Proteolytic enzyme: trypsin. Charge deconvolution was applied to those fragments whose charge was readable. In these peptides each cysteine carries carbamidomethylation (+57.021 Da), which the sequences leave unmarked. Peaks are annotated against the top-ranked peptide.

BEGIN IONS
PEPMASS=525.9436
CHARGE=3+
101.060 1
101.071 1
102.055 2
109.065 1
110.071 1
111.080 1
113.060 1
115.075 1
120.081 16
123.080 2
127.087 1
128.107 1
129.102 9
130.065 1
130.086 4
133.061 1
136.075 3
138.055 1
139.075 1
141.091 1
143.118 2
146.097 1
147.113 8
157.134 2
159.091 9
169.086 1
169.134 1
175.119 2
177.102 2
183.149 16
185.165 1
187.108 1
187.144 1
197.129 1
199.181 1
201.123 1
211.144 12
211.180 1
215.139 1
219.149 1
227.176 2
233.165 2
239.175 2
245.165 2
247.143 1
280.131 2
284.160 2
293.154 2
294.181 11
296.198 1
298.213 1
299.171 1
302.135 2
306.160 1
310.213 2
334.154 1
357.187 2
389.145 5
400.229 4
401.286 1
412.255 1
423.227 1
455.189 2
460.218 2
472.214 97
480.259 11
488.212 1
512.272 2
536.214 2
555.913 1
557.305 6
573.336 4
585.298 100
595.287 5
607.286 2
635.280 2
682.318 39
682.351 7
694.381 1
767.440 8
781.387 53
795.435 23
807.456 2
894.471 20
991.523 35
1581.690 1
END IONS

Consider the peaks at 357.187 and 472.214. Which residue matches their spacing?
For a gap of 115.027, the match is aspartate (D), with residue mass 115.027.

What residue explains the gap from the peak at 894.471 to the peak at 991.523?
The residue matching the gap of 97.052 is proline (P), residue mass 97.053.

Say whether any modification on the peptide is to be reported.
No reportable modification.

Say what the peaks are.
147.113 -> y1 +K; 294.181 -> y2 +F; 480.259 -> y3 +W; 595.287 -> y4 +D; 682.318 -> y5 +S; 781.387 -> y6 +V; 894.471 -> y7 +L; 991.523 -> y8 +P; 357.187 -> b3 +RAE; 472.214 -> b4 +D; 585.298 -> b5 +I; 293.154 -> b5(2+); 682.351 -> b6 +P; 795.435 -> b7 +L; 129.102 -> y1-18; 130.086 -> y1-17; 455.189 -> b4-17; 557.305 -> a5; 767.440 -> a7; 183.149 -> int(IP-28); 187.108 -> int(VS); 211.144 -> int(IP); 302.135 -> int(VSD); 306.160 -> int(WF-28); 310.213 -> int(PLV); 334.154 -> int(WF); 389.145 -> int(SDW); 488.212 -> int(VSDW); 512.272 -> int(PLVSD); 536.214 -> int(SDWF); 102.055 -> imm. E; 120.081 -> imm. F; 159.091 -> imm. W

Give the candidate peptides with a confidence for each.
  RAEDIPLVSDWFK | 0.99

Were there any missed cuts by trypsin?
Cleavage did not occur after R1; the total is 1.

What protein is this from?
Pre-mRNA-processing-splicing factor 8-like (LOC104226961, A0A1U7WJD8, Nicotiana sylvestris), residues 479 to 491 (other genes whose proteins hold it: 5).

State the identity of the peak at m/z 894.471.
The ion at m/z 894.471 is y7, corresponding to the last 7 residues (LVSDWFK), charge 1+.